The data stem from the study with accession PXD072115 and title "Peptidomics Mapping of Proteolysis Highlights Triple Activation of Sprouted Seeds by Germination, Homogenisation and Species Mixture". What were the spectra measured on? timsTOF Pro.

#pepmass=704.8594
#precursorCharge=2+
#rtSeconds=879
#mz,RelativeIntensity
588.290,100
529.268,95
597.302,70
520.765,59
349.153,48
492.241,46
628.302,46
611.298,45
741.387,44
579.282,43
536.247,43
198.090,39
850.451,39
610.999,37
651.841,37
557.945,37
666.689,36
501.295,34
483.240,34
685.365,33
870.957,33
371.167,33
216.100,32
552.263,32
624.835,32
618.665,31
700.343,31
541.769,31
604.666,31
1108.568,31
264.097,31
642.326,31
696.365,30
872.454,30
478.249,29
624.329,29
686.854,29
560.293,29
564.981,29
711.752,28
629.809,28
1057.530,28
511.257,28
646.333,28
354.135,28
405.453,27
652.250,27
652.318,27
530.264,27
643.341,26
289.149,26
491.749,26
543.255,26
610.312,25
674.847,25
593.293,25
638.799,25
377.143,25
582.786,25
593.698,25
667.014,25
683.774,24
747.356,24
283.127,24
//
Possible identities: unidentified